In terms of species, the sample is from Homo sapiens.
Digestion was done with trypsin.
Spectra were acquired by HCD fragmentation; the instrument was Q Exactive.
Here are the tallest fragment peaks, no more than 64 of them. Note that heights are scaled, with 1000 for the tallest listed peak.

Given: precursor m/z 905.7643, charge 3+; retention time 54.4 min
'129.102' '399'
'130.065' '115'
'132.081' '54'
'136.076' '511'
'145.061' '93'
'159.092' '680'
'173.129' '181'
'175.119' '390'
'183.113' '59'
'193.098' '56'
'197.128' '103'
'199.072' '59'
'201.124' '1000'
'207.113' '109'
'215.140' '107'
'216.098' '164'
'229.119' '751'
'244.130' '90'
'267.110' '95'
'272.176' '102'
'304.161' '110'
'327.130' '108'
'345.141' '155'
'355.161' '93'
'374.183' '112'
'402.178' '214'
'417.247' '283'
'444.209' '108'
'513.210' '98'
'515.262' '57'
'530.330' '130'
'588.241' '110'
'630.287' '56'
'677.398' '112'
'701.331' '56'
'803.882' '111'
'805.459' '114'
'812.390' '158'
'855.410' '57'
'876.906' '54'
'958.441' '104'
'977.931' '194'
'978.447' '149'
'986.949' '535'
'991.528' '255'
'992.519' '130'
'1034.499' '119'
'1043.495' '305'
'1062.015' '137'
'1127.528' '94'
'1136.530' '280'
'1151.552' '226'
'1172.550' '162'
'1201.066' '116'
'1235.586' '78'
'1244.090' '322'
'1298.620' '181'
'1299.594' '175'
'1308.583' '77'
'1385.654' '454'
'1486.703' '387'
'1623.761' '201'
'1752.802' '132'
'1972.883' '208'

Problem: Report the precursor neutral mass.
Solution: A neutral mass of 2714.271 Da follows from (m/z − 1.00728) × 3.

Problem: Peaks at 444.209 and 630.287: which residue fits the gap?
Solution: The separation is 186.078, consistent with tryptophan (W) at residue mass 186.079.

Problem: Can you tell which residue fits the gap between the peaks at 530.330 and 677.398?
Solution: Difference 147.068, in line with phenylalanine (F) (residue mass 147.068).

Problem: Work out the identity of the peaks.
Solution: immonium Y 136.076, internal SG 145.061, immonium W 159.092, y1 175.119, a2 201.124, internal SGA 216.098, b2 229.119, internal EH 267.110, y2 304.161, internal ESGA 345.141, b4-H2O 355.161, internal SGAW 402.178, y3 417.247, b5 444.209, y4 530.330, b6 630.287, y5 677.398, y6 805.459, y13²⁺ 812.390, y14²⁺ 876.906, y15²⁺ 958.441, y16²⁺ 986.949, y8 991.528, y17²⁺ 1043.495, y18-H2O²⁺ 1127.528, y18²⁺ 1136.530, y9 1151.552, y10 1298.620, y22-H2O²⁺ 1299.594, y11 1385.654, y12 1486.703, y13 1623.761, y14 1752.802, y16 1972.883

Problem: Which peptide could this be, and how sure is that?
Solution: VESGAWIGYEHTSFC(cam)GQ(deam)QFILER
Match confidence: 95%
Other contenders: nothing close